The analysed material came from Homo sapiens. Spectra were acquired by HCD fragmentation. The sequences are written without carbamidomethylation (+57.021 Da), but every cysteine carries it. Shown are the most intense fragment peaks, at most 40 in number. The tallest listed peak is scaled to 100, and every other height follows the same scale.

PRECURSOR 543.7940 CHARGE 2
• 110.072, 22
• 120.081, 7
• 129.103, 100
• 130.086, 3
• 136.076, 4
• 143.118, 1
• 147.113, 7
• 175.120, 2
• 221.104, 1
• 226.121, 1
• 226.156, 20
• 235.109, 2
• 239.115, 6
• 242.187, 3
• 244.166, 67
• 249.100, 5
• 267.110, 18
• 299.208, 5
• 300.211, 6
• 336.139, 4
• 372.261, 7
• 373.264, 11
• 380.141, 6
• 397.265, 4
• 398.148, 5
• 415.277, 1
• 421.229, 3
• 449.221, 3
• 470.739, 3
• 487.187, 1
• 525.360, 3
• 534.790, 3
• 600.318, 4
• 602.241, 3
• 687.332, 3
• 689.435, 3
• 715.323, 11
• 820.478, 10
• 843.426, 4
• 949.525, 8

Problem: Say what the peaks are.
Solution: y1 147.113 | y2 244.166 | y3 372.261 | y6 689.435 | y7 820.478 | y8 949.525 | b2 267.110 | b3 398.148 | b5 602.241 | b6 715.323 | b7 843.426 | b8++ 470.739 | y1-H2O 129.103 | y1-NH3 130.086 | y2-H2O 226.156 | b2-H2O 249.100 | b3-H2O 380.141 | a2 239.115 | a6 687.332 | p-H2O++ 534.790 | int(LK) 242.187 | int(GLK) 299.208 | int(MFG) 336.139 | int(MFGL) 449.221 | immonium H 110.072 | immonium F 120.081

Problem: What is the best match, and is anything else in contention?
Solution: HEMFGLKPK - 0.99

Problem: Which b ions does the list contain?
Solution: b2, b3, b5, b6, b7 and b8.

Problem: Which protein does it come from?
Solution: Flavin-containing monooxygenase 5 (FMO5, P49326), residues 267 to 275.